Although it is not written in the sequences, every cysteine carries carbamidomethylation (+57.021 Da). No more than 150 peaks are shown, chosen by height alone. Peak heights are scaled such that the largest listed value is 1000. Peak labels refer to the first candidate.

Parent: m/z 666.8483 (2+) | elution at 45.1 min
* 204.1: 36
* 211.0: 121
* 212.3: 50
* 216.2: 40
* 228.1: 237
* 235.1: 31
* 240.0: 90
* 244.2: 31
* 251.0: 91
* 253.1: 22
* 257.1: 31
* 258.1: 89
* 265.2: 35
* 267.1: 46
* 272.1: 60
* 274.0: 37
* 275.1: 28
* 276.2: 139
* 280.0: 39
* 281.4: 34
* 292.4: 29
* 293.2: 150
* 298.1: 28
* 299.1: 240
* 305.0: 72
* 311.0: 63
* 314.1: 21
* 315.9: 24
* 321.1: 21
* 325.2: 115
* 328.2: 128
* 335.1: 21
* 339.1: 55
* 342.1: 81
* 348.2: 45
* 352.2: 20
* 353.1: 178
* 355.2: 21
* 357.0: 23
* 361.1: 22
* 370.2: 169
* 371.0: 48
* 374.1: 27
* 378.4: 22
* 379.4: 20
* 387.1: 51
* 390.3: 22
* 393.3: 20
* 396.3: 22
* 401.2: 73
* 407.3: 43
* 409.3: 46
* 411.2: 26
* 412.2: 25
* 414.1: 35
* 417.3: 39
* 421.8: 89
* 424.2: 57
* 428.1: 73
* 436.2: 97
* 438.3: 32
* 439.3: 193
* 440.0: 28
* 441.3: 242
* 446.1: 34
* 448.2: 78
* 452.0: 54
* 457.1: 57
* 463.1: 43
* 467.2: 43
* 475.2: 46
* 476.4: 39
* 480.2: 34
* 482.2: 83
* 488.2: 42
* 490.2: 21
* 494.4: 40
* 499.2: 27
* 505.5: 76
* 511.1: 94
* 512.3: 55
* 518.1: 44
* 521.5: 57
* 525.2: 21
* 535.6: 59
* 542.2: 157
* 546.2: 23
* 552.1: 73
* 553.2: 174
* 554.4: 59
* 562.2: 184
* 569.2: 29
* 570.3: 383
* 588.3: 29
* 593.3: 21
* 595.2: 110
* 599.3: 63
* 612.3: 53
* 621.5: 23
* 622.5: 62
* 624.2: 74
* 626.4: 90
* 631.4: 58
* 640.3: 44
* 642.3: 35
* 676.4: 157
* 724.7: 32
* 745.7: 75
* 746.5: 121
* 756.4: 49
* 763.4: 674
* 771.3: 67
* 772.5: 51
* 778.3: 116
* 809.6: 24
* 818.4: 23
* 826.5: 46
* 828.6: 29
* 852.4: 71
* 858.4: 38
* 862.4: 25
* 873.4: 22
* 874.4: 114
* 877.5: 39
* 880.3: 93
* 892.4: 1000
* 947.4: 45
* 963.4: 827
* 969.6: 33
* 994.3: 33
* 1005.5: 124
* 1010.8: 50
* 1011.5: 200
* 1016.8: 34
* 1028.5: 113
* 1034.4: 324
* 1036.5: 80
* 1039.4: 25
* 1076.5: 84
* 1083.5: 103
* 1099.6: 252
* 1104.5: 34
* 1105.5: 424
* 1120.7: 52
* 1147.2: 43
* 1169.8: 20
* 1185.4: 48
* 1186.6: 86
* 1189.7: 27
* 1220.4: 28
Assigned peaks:
- 475.2: y5
- 562.2: y6 +S
- 676.4: y7 +N
- 763.4: y8 +S
- 892.4: y9 +E
- 963.4: y10 +A
- 482.2: y10^2
- 1034.4: y11 +A
- 1105.5: y12 +A
- 228.1: b2 +LN
- 299.1: b3 +A
- 370.2: b4 +A
- 441.3: b5 +A
- 570.3: b6 +E
- 771.3: b8 +SN
- 858.4: b9 +S
- 1028.5: b11 +GL
- 1099.6: b12 +A
- 1186.6: b13 +S
- 401.2: y4-17
- 874.4: y9-18
- 211.0: b2-17
- 352.2: b4-18
- 353.1: b4-17
- 424.2: b5-17
- 1011.5: b11-17
- 342.1: a4
- 542.2: a6
- 553.2: b6-17 or y12^2
- 371.0: b4+i
Candidates, best first:
1. LNAAAESNSGLASK, probability 99%
Molecular formula: C54H93N17O22
Share of listed intensity explained: 53%
Bonds covered: 11 of 13
Order taken from the database: L1-N2, G10-L11

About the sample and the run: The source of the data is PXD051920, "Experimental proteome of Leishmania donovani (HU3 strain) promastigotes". The sample under study is from Leishmania donovani. Sample details: strain: HU3; material: promastigote cells; time: mid-logarithmic growth phase; medium: RPMI with 10% fetal bovine serum and hemin. enzyme=trypsin. Spectra from LTQ Orbitrap Velos. Fragment tolerance: 0.5 m/z.